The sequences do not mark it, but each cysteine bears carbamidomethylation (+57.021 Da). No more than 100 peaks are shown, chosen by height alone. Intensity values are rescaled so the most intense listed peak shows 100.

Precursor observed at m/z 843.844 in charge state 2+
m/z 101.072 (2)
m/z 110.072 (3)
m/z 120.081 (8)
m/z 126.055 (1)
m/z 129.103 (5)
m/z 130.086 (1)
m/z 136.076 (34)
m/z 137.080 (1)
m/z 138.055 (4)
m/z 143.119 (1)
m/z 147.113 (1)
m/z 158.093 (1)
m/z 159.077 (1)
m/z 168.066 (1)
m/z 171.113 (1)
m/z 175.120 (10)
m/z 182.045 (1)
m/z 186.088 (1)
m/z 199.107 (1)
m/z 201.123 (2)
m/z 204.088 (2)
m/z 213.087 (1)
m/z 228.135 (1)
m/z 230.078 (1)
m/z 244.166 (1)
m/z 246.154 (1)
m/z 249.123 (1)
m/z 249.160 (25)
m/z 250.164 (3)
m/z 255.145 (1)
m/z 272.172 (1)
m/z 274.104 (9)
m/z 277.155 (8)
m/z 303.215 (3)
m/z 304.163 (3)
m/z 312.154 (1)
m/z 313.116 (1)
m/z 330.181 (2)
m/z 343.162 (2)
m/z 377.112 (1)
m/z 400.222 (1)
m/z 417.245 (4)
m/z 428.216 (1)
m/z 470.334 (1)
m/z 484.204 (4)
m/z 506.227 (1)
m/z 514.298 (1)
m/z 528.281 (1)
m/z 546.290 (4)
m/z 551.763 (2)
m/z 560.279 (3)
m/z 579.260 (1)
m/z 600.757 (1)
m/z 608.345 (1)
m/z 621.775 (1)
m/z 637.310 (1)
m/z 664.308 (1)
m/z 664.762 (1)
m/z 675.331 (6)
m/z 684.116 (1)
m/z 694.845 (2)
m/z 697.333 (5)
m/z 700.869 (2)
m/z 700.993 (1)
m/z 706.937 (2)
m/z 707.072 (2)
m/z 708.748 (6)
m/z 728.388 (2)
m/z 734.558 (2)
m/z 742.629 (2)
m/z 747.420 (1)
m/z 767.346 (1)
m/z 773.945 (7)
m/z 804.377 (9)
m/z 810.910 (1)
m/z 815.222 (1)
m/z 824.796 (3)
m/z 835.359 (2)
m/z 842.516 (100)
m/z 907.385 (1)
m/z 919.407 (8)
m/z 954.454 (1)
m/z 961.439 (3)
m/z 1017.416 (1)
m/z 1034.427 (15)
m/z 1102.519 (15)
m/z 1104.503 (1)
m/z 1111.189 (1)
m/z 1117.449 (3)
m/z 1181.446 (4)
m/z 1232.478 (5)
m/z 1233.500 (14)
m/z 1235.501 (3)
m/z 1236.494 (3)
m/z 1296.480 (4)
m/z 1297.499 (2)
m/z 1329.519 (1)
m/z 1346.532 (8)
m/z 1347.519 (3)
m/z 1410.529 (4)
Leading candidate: YLNDM[Oxidation]DDEEELER, 99%
Bond coverage: 11 of 12
Order taken from the database: Y1-L2
Matched peaks: 136.076 is imm Y, 249.160 is a2, 1034.427 is y8, 175.120 is y1, 804.377 is y6, 919.407 is y7, 1346.532 is y11-CH4SO, 277.155 is b2, 675.331 is y5, 417.245 is y3, 1410.529 is y11, 1181.446 is y9, 546.290 is y4, 1296.480 is y10, 250.164 is a2 iso1, 304.163 is y2, 343.162 is int(LND), 230.078 is int(ND), 506.227 is b4, 228.135 is int(LN), 137.080 is imm Y iso1, 377.112 is int(NDM[Oxidation]), 528.281 is y4-H2O, 158.093 is y1-NH3, 400.222 is y3-NH3, 1017.416 is y8-NH3

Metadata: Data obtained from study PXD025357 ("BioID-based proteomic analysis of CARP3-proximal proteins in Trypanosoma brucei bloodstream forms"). Sample organism: Trypanosoma brucei. Experimental condition: material: cells; time: bloodstream form. Proteolysis: trypsin. MS used: Q Exactive. Peaks come from MaxQuant's processed lists, in which most multiply charged fragments are given as 1+.